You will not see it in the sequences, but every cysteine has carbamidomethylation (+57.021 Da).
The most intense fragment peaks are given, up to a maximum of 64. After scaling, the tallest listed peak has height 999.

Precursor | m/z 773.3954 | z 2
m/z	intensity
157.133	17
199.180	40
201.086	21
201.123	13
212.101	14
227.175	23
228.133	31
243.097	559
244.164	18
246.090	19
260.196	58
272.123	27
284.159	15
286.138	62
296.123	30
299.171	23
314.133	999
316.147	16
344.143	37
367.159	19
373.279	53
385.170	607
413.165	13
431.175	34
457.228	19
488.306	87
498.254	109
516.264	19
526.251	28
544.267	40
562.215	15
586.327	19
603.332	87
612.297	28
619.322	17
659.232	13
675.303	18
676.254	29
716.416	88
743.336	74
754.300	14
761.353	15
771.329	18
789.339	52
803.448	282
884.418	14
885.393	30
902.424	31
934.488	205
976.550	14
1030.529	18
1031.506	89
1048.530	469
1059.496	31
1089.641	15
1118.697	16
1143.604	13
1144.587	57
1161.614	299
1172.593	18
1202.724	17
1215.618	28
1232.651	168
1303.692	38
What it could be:
1. (ac)-AEAALNMSLDDLIK [confident]
Elemental formula: C66H112N16O24S
Monoisotopic mass: 1544.7756 Da
Mass error: +0.4 ppm
Share of listed intensity explained: 90%
Backbone bonds with an ion: 11 of 13
Residues whose order the peaks leave open: A1-E2, I13-K14
Peak annotations:
m/z 199.180: internal-LI-CO
m/z 201.086: internal-EA
m/z 201.123: internal-SL
m/z 227.175: internal-LI
m/z 228.133: internal-LN
m/z 243.097: b2
m/z 246.090: internal-NM
m/z 260.196: y2
m/z 272.123: internal-EAA
m/z 286.138: a3
m/z 296.123: b3-H2O
m/z 299.171: internal-ALN
m/z 314.133: b3
m/z 316.147: internal-SLD
m/z 344.143: internal-LDD
m/z 367.159: b4-H2O
m/z 373.279: y3
m/z 385.170: b4
m/z 431.175: internal-SLDD
m/z 457.228: internal-LDDL
m/z 488.306: y4
m/z 498.254: b5
m/z 603.332: y5
m/z 612.297: b6
m/z 716.416: y6
m/z 743.336: b7
m/z 803.448: y7
m/z 934.488: y8
m/z 1030.529: y9-H2O
m/z 1031.506: y9-NH3
m/z 1048.530: y9
m/z 1143.604: y10-H2O
m/z 1144.587: y10-NH3
m/z 1161.614: y10
m/z 1215.618: y11-NH3
m/z 1232.651: y11
m/z 1303.692: y12

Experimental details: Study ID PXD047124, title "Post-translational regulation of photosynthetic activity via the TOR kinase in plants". Source organism: Nicotiana benthamiana. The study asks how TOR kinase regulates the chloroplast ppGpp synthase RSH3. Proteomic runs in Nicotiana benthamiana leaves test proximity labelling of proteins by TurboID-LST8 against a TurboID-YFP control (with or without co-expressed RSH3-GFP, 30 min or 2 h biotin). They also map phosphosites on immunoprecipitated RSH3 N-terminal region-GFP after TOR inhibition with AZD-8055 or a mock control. Conditions of this sample: material: leaf; treatment: AZD-8055 (TOR inhibitor); dose: 10 µM. The peptides come from proteins digested with trypsin. Note that the data were acquired on Q Exactive with HCD fragmentation.